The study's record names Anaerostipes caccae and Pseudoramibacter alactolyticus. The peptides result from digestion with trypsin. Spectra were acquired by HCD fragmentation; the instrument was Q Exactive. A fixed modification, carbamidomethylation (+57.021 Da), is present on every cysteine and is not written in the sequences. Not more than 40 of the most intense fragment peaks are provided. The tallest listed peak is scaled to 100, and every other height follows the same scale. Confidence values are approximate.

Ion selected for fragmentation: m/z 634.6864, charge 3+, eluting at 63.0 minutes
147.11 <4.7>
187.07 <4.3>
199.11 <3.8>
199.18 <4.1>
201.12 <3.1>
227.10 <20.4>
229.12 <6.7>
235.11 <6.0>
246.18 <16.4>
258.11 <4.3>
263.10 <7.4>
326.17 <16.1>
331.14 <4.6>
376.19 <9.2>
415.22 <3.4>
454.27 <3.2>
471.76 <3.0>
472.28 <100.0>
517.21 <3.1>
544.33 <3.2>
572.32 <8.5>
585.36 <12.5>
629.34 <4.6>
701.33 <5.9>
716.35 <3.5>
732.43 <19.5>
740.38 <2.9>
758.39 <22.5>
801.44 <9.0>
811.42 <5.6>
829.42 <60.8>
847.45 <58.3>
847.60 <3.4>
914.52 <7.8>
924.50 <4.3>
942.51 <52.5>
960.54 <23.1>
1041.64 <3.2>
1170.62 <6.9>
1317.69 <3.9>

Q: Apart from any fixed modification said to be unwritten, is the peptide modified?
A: The answer is no.

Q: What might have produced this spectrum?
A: KLCGIGEALIDFIPEVK
ID confidence: 99%
Runners-up: none close

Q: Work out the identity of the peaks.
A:
147.11 → y1
187.07 → int(GE)
199.11 → int(PE-CO)
201.12 → int(ID-CO)
227.10 → int(PE)
229.12 → int(ID)
235.11 → int(DF-CO)
246.18 → y2
258.11 → int(GEA)
263.10 → int(DF)
326.17 → int(PEV)
331.14 → int(LCG)
376.19 → int(IDF)
415.22 → b8^2
454.27 → y4-H2O
471.76 → b9^2
472.28 → y4
544.33 → a5
572.32 → b5
585.36 → y5
629.34 → b6
732.43 → y6
740.38 → b7-H2O
758.39 → b7
811.42 → b8-H2O
829.42 → b8
847.45 → y7
914.52 → a9
924.50 → b9-H2O
942.51 → b9
960.54 → y8
1170.62 → b11
1317.69 → b12

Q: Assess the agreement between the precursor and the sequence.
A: The error is +2.2 ppm relative to the theoretical m/z of 634.6850.